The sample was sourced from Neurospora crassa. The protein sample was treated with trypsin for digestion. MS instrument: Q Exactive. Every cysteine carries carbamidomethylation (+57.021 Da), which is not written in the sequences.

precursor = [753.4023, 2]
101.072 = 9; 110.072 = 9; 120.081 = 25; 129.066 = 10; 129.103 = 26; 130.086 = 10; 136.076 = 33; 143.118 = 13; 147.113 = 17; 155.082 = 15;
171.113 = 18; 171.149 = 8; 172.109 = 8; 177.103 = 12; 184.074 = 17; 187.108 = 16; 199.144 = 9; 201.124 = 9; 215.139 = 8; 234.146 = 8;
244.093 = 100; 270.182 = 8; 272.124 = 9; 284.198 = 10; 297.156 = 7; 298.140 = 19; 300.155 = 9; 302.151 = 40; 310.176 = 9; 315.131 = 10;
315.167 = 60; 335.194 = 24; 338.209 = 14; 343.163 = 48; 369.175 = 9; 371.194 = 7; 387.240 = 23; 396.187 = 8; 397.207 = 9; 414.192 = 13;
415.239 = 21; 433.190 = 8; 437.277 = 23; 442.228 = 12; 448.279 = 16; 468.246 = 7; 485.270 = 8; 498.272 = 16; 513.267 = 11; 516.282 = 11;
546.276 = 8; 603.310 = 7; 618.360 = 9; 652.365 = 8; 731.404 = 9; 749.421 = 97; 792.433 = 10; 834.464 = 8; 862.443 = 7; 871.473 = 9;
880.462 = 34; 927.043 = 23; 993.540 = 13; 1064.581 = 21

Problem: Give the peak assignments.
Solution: a2 at 101.072 | immonium F at 120.081 | b2 at 129.066 | y1-H2O at 129.103 | y1-NH3 at 130.086 | VA-CO internal at 143.118 | y1 at 147.113 | PG internal at 155.082 | VA internal at 171.113 | VV-CO internal at 171.149 | VV internal at 199.144 | IT internal at 215.139 | y2 at 234.146 | b3 at 244.093 | VVA internal at 270.182 | GDV internal at 272.124 | VAI internal at 284.198 | PGF internal at 302.151 | a4 at 315.167 | y3 at 335.194 | b4 at 343.163 | GDVV internal at 371.194 | VAIM internal at 415.239 | MPGF internal at 433.190 | b5 at 442.228 | y4 at 448.279 | a6 at 485.270 | b6 at 513.267 | PGFIT internal at 516.282 | PGFITS internal at 603.310 | y6 at 652.365 | y7-H2O at 731.404 | y7 at 749.421 | y8-H2O at 862.443 | y8 at 880.462 | y9 at 993.540 | y10 at 1064.581

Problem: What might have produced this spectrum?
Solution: AGDVVAIMPGFITSK (0.99)

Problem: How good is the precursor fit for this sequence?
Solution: Error in ppm: -3.9 (calculated m/z 753.4053).

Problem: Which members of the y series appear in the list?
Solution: y1, y2, y3, y4, y6, y7, y8, y9 and y10.

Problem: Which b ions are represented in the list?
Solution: b2, b3, b4, b5 and b6.

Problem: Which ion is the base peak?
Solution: Ion: b3. m/z: 244.093. Corresponds to the first 3 residues (AGD), charge 1+.